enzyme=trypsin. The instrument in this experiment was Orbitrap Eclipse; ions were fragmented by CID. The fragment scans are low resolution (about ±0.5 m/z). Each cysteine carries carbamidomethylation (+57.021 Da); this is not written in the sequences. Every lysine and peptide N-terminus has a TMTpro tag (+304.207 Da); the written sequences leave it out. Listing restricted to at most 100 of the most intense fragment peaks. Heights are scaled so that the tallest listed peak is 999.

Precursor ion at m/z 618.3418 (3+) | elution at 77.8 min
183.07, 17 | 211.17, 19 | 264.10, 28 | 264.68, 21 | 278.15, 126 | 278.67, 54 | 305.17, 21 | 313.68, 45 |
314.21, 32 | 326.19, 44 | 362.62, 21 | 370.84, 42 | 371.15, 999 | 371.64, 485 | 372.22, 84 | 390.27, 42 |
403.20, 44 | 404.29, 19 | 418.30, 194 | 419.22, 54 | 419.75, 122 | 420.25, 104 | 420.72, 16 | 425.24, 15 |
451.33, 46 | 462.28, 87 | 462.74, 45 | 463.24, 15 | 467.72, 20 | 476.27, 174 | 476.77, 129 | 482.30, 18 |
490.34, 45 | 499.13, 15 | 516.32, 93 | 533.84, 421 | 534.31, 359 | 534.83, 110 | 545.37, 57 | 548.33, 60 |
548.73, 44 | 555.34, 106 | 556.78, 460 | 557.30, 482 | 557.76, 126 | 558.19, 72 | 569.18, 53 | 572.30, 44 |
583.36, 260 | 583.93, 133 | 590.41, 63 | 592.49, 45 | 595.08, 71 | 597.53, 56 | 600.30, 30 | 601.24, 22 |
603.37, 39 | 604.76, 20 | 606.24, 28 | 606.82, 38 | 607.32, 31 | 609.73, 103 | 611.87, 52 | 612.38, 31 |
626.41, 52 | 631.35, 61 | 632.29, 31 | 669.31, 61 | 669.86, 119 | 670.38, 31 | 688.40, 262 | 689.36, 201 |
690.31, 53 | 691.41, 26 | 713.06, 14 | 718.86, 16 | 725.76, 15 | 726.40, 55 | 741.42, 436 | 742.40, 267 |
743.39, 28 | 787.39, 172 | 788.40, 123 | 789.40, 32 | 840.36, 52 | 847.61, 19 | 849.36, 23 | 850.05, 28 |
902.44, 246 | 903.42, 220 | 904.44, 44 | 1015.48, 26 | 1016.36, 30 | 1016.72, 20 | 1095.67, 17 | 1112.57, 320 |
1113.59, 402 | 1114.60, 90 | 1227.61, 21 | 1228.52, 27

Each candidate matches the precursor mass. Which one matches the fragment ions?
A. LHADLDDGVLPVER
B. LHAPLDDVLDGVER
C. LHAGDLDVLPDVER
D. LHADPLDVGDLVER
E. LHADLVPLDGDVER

Option D. b and y ion matches: 14 for A, 19 for B, 10 for C, 27 for D and 15 for E.

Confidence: confident
Annotated peaks: b2²⁺ at 278.15; b3²⁺ at 313.68; b4²⁺ at 371.15; a1 at 390.27; y3 at 403.20; b1 at 418.30; b1 13C at 419.22; b5²⁺ at 419.75; b6²⁺ at 476.27; y4 at 516.32; b7²⁺ at 533.84; b2 at 555.34; y10²⁺ at 556.78; b8²⁺ at 583.36; b9²⁺ at 611.87; b3 at 626.41; y5 at 631.35; y5 13C at 632.29; b10²⁺ at 669.31; y6 at 688.40; b4 at 741.42; b4 13C at 742.40; y7 at 787.39; y8 at 902.44; y9 at 1015.48; y10 at 1112.57; y11 at 1227.61